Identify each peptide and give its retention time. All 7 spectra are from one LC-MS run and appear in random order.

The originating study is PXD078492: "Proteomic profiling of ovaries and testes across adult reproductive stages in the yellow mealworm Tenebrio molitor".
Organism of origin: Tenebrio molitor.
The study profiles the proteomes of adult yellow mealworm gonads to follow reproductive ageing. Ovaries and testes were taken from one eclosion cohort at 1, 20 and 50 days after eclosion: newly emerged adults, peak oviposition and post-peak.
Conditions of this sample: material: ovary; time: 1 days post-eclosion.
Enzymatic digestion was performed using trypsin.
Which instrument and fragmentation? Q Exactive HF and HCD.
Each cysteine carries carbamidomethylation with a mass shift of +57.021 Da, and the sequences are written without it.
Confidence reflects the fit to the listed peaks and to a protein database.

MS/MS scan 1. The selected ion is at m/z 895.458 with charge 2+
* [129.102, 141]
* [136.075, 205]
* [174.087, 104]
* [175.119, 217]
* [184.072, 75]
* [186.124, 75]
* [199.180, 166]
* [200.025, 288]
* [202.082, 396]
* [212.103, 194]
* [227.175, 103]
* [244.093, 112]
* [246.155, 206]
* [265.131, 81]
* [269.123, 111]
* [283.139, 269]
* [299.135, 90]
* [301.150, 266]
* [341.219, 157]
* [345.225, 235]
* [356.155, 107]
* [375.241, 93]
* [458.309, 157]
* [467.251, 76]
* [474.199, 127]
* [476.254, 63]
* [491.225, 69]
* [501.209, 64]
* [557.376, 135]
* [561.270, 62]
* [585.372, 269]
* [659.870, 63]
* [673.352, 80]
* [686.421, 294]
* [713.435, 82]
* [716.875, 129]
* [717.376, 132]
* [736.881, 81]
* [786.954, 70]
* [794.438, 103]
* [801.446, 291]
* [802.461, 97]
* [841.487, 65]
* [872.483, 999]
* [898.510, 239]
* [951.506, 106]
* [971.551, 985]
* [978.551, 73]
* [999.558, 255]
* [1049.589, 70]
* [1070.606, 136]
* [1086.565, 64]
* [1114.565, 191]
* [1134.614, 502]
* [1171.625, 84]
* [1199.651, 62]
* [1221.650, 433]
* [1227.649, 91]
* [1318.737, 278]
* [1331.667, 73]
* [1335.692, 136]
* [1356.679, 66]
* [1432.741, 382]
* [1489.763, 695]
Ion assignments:
136.075  imm(Y)
174.087  a2
175.119  y1
184.072  b2-H2O
202.082  b2
212.103  internal-PN
246.155  y2
269.123  internal-GPN
283.139  b3-H2O
299.135  internal-PNS
301.150  b3
345.225  y3
356.155  internal-GPNS
458.309  y4
557.376  y5
561.270  internal-PNSYV
686.421  y6
716.875  y13²⁺
717.376  y13²⁺ M+1
801.446  y7
872.483  y8
971.551  y9
1134.614  y10
1221.650  y11
1335.692  y12
1432.741  y13
1489.763  y14
Possible identities:
1) NSVGPNSYVADEVIVAR: 99%
RT: 86.2 min

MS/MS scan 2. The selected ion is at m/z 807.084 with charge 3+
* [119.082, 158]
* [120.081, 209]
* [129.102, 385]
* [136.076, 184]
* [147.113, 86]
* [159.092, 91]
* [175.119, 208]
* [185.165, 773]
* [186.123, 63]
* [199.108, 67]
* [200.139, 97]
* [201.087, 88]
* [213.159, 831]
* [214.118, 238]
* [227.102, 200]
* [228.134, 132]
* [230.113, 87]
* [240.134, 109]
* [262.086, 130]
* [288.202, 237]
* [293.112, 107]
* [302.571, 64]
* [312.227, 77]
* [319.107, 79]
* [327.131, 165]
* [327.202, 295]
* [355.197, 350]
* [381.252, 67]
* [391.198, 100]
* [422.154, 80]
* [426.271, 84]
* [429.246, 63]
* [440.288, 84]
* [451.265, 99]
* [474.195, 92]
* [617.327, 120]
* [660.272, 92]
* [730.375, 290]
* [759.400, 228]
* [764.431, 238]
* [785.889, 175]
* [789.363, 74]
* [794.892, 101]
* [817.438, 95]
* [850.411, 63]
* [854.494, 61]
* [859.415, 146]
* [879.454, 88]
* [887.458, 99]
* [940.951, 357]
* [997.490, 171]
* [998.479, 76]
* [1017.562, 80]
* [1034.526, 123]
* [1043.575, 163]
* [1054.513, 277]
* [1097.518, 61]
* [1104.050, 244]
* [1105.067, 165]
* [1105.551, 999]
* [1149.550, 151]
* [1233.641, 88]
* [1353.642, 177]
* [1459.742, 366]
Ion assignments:
136.076  imm(Y)
175.119  y1
185.165  a2
186.123  internal-VN-CO
199.108  internal-EP-CO
200.139  internal-NL-CO
213.159  b2
214.118  internal-VN
227.102  internal-EP
228.134  internal-NL
288.202  y2
293.112  internal-YE
312.227  b3
327.202  internal-LVN
355.197  internal-PEK
391.198  internal-NLY
422.154  internal-YEE
426.271  b4
440.288  internal-LVNL
451.265  y3
617.327  y10²⁺
730.375  y12²⁺
764.431  y6
785.889  y13-H2O²⁺
794.892  y13²⁺
850.411  y14-H2O²⁺
859.415  y14²⁺
879.454  y7
940.951  y15²⁺
997.490  y16²⁺
1054.513  y17²⁺
1104.050  y18²⁺
1105.551  y9
1233.641  y10
1459.742  y12
Possible identities:
1) VLVNLYEEPEKPEDALEYIR: 99%
Another precursor seems to contribute: TCGFDFQGALDDIR (2+, m/z 807.87): b2 262.086, b3 319.107, y7 759.400, y8 887.458, y9 1034.526, y10 1149.550, y12 1353.642
RT: 106.4 min

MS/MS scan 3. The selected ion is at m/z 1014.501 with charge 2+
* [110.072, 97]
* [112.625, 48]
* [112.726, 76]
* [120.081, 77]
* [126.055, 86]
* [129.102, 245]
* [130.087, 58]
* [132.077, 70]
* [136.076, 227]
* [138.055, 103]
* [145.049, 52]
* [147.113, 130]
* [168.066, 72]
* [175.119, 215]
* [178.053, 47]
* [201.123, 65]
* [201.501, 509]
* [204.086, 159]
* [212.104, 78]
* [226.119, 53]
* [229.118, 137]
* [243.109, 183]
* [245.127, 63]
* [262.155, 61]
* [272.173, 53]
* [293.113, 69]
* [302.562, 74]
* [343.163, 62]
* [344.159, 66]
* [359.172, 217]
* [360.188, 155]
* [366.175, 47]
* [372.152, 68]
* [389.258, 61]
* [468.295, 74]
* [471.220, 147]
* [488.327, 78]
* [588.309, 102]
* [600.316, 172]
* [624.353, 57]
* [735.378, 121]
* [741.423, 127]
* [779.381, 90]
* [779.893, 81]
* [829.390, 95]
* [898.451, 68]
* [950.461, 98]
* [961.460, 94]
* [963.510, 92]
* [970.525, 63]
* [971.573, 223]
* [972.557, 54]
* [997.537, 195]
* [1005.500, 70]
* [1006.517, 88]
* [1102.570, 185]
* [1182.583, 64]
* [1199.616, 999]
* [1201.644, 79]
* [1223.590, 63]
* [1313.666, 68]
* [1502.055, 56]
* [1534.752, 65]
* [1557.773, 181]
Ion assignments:
120.081  imm(F)
129.102  y1-H2O
130.087  y1-NH3
147.113  y1
201.123  a2
229.118  b2
243.109  internal-GAGG
343.163  b3
359.172  internal-PFN
366.175  internal-NPPG
372.152  internal-ENQ
471.220  b4
588.309  y8
600.316  y14²⁺
735.378  y9
779.381  y17²⁺
829.390  b7
1005.500  y12
1102.570  y13
1182.583  y14-NH3
1199.616  y14
1313.666  y15
1557.773  y17
Possible identities:
1) VENQPFNPPGNVFGAGGAGAK: 99%
RT: 88.0 min

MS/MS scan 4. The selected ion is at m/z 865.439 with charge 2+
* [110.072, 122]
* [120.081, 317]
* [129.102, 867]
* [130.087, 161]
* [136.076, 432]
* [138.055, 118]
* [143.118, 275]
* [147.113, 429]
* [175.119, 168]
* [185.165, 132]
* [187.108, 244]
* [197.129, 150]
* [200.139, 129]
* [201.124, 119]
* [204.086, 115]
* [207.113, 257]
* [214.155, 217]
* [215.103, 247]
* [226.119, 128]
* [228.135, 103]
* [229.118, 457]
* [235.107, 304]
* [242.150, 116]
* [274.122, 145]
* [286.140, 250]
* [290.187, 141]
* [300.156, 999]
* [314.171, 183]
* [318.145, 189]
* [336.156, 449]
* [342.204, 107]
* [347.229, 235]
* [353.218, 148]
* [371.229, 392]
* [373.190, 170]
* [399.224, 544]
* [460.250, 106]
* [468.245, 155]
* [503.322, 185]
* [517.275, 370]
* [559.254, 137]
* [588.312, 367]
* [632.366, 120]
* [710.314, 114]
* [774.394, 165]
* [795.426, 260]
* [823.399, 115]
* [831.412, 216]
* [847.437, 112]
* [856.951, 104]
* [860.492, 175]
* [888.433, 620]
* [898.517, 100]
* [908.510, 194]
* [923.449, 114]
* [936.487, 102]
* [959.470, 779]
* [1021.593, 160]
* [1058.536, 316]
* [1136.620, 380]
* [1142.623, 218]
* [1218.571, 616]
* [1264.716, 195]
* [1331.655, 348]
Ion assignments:
129.102  y1-H2O
130.087  y1-NH3
147.113  y1
200.139  y2-H2O
201.124  a2
228.135  internal-VAG
229.118  b2
274.122  internal-IC
286.140  internal-DAV
300.156  b3
371.229  a4
373.190  internal-VIC
399.224  b4
460.250  y5
517.275  y6
588.312  y7
774.394  y8
831.412  y9
888.433  y10
959.470  y11
1058.536  y12
1218.571  y13
1331.655  y14
Possible identities:
1) LDAVICVAGGWAGGNAAK: 99%
Another precursor seems to contribute: AYTMKDLLYEGVTVK (2+, m/z 865.96): b2 235.107, b3 336.156, y3 347.229, y5 503.322, y6 632.366, b6 710.314, y7 795.426, b7 823.399, y8 908.510, b8 936.487, y9 1021.593, y10 1136.620, y11 1264.716
RT: 97.4 min

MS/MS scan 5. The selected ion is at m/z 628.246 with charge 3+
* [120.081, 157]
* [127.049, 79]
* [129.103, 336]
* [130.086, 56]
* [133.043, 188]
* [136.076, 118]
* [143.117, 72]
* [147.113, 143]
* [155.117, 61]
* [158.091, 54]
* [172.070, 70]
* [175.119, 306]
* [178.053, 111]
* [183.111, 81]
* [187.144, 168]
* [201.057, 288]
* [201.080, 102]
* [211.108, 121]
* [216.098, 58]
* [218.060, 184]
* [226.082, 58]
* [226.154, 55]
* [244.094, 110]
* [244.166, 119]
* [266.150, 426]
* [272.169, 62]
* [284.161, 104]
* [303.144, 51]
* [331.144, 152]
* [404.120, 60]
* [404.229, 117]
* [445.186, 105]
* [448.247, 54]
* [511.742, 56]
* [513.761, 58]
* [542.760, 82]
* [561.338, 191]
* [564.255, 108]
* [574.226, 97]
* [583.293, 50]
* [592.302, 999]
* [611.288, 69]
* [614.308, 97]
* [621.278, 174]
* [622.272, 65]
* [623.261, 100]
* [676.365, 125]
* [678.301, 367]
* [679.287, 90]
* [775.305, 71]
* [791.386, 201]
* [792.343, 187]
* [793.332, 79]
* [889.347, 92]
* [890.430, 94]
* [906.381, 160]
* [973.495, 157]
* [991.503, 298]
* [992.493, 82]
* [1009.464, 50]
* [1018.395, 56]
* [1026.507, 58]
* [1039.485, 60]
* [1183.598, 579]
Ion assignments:
133.043  a1
158.091  y1-NH3
175.119  y1
218.060  b2
303.144  a3
331.144  b3
404.229  y3
445.186  b4
564.255  y4
574.226  b5
621.278  y5
678.301  y6
792.343  y7
906.381  y8
1018.395  y9-NH3
Possible identities:
1) CGINECNENNGGCTQR: 99%
RT: 19.8 min

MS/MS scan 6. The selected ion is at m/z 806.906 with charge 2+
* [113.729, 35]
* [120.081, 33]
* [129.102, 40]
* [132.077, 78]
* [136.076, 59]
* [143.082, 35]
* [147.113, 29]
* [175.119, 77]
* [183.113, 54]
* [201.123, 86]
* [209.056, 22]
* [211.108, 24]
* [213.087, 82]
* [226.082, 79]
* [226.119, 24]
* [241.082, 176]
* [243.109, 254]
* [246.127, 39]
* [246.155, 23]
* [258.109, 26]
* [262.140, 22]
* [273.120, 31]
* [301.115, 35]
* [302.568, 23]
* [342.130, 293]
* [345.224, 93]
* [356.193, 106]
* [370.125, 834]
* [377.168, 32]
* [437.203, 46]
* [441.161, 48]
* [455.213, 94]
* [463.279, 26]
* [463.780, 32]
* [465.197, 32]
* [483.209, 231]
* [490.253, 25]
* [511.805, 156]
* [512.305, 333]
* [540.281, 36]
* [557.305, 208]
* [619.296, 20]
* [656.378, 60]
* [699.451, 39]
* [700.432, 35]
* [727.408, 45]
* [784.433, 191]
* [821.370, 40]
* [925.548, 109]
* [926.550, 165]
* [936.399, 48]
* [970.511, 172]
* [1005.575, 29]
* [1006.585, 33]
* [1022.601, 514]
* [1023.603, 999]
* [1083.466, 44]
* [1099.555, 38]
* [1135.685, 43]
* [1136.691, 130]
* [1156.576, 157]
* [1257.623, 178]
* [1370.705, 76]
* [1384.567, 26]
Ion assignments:
175.119  y1
226.082  b2-NH3
243.109  b2
246.155  y2
345.224  y3
356.193  b3
540.281  y5-NH3
557.305  y5
656.378  y6
727.408  y7
784.433  y8
970.511  y9
1099.555  y10
1156.576  y11
1257.623  y12
1370.705  y13
Possible identities:
1) NQLTGEWGAVPDVAR: 99%
RT: 91.6 min

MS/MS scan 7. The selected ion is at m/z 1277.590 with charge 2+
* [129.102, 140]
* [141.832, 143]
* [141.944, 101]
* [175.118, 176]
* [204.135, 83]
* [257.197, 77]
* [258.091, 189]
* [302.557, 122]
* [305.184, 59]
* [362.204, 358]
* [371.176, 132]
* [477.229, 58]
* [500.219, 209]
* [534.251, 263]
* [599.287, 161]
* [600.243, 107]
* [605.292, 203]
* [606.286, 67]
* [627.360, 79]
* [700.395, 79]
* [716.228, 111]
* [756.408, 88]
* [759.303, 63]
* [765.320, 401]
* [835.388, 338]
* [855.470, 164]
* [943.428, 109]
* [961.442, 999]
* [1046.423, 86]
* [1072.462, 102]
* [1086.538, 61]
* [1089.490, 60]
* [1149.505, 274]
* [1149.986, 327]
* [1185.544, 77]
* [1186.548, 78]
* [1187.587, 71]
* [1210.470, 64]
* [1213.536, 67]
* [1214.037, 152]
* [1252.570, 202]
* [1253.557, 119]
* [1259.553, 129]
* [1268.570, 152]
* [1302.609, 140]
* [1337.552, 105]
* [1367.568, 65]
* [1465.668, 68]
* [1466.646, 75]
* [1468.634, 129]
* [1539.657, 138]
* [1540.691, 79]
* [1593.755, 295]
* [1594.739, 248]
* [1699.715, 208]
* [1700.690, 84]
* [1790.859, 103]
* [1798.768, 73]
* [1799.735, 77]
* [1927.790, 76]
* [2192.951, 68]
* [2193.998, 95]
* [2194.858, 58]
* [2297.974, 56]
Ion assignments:
129.102  y1-H2O
204.135  y2
257.197  b2
258.091  internal-PC
305.184  y3
362.204  y4
371.176  internal-PCL
477.229  y5
500.219  internal-PCLE
534.251  y6
599.287  internal-PCLEV
600.243  internal-PVCAGD
605.292  y7
627.360  b5
756.408  b6
765.320  y8
855.470  b7
943.428  y10-H2O
961.442  y10
1072.462  y11-NH3
1086.538  b9
1089.490  y11
1149.505  y21²⁺
1187.587  b10
1213.536  y22²⁺
1214.037  y22²⁺ M+1
1252.570  y12
1268.570  precursor-H2O²⁺
1302.609  b11
1367.568  y13
1465.668  b12
1468.634  y14
1539.657  y15
1593.755  b13
1699.715  y16
1798.768  y17
1927.790  y18
2192.951  b19
2297.974  y21
Possible identities:
1) KKPCLEVCATDYQPVCAGDGTGK: 99%
RT: 59.4 min